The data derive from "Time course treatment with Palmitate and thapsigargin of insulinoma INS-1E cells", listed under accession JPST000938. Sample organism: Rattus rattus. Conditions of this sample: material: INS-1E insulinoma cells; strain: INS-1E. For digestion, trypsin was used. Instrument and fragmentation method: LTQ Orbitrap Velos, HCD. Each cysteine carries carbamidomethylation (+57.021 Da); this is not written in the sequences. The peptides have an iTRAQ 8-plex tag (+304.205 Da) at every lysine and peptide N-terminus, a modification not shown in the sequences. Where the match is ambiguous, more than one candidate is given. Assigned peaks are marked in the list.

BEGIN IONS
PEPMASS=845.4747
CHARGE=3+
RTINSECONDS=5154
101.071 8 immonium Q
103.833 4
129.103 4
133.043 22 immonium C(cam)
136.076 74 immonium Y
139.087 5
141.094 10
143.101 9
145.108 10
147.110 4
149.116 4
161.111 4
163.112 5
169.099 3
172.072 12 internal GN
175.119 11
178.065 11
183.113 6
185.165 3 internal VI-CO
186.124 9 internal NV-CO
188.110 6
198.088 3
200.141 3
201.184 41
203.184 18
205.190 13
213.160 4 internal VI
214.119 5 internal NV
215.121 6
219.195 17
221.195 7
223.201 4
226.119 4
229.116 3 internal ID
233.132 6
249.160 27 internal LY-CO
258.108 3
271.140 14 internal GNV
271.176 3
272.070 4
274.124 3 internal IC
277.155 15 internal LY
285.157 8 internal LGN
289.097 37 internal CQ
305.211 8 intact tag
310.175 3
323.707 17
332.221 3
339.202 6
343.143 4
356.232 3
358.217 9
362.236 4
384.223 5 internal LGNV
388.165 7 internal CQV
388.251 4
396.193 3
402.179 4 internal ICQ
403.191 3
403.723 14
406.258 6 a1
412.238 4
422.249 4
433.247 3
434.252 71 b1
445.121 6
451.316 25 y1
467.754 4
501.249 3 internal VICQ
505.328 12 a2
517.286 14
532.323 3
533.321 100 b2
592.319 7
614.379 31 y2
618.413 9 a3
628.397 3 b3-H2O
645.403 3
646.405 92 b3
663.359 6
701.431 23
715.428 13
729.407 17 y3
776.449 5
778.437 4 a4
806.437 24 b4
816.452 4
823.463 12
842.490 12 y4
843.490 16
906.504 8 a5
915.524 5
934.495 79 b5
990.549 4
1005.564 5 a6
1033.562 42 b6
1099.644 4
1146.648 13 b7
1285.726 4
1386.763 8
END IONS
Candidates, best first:
* EVICQVLYLGNVIDYK - 99%
Modifications: only the fixed ones; Formula: C102[13C]14H188N26[15N]2O32S; Calculated monoisotopic mass: 2533.4076 Da; Error: -2.1 ppm; Explained intensity: 65%; Backbone bonds with an ion: 11 of 15; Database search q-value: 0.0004; Order taken from the database: Y8-V12